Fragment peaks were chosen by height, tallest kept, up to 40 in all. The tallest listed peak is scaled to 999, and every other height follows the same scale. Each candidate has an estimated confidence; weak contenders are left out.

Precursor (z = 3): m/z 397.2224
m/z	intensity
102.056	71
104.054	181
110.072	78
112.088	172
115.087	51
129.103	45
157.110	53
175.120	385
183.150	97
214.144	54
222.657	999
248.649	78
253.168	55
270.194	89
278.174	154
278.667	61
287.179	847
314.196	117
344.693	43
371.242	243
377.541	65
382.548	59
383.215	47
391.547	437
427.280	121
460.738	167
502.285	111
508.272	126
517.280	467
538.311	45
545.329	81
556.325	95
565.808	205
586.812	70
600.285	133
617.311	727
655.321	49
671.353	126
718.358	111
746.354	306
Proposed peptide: RLTMDEIRR [near certain]
Molecular formula: C48H88N18O15S | Calculated monoisotopic mass: 1188.6397 Da | Explained intensity: 87% | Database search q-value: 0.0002 | Protein match: [FeFe] hydrogenase H-cluster radical SAM maturase HydG (C3Y92_05405, A0A4P6HZ97) | Position in protein: 116-124 | Neutral mass: 1188.645 Da
Peaks accounted for: 102.056 (imm(E)), 104.054 (imm(M)), 112.088 (imm(R-17)), 157.110 (y(1)-18), 175.120 (y(1)), 214.144 (y(3)-17^2), 222.657 (y(3)^2), 253.168 (b(2)-17), 270.194 (b(2)), 278.174 (y(4)-18^2), 278.667 (y(4)-17^2), 287.179 (y(4)^2), 314.196 (y(2)-17), 344.693 (y(5)^2), 371.242 (b(3)), 391.547 (prec-17^3), 427.280 (y(3)-17), 460.738 (y(7)^2), 502.285 (b(4)), 508.272 (b(8)^2), 517.280 (y(8)^2), 556.325 (y(4)-17), 600.285 (b(5)-17), 617.311 (b(5)), 671.353 (y(5)-17), 718.358 (a(6)), 746.354 (b(6))

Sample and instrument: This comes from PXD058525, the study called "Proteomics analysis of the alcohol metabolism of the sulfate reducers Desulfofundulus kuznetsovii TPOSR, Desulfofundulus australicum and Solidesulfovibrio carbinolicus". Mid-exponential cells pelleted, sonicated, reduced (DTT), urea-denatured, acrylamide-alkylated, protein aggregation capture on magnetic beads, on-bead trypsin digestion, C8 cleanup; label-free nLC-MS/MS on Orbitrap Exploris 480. Experimental condition: material: cells; genotype: wild type; treatment: electron donor: ethanol; dose: 20 mM; medium: sulfate basal medium with cobalt and vitamin B12; time: mid-exponential phase. Proteins were digested with trypsin. The peptide ions were fragmented by HCD; the mass spectrometer was Orbitrap Exploris 480.